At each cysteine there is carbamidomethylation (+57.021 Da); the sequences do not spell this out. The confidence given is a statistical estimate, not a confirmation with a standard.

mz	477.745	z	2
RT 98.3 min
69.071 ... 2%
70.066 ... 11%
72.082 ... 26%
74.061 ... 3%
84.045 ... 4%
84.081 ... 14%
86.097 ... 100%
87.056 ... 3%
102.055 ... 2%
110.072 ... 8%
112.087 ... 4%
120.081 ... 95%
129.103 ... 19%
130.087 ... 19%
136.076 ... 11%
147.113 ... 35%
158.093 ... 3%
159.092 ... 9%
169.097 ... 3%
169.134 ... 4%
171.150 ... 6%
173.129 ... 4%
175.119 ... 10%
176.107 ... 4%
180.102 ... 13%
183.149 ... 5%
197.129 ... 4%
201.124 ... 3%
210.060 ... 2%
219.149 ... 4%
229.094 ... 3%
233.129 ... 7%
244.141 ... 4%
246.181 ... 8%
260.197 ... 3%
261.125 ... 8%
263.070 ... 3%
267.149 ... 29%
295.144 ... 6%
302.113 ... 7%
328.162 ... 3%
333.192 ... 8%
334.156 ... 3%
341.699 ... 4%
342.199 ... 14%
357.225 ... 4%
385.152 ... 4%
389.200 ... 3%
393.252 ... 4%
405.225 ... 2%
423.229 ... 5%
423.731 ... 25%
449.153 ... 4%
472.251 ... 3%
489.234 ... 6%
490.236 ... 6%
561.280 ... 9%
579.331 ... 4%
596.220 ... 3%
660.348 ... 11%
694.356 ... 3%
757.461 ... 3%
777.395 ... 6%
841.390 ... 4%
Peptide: IM[+15.9949]DWFVK
Estimated confidence: secure
PTMs: oxidation on M2; Formula: C46H67N9O11S; Calculated monoisotopic mass: 953.4681 Da; Share of listed intensity explained: 59%; Bond coverage: 6 of 6; Protein: Transaldolase (tald-1, Q966C7); Residues: 182-188; Species: Caenorhabditis elegans; Residues whose order the peaks leave open: none
Assignments: 147.11 (y1); 246.18 (y2); 393.25 (y3); 579.33 (y4); 694.36 (y5); 841.39 (y6); 261.13 (b2); 129.10 (y1-H2O); 130.09 (y1-NH3); 777.40 (y6-CH4SO); 197.13 (b2-CH4SO); 233.13 (a2); 263.07 (internal M[+15.9949]D); 302.11 (internal DW); 334.16 (internal WF); 596.22 (internal M[+15.9949]DWF); 72.08 (Imm-V); 84.08 (Imm-K-NH3); 86.10 (Imm-L/I); 120.08 (Imm-F); 159.09 (Imm-W)

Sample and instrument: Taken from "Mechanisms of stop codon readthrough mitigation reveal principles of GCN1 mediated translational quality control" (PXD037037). Organisms in this study: Caenorhabditis elegans and Homo sapiens. Digestion was done with trypsin. Acquisition details: instrument Q Exactive HF, fragmentation HCD.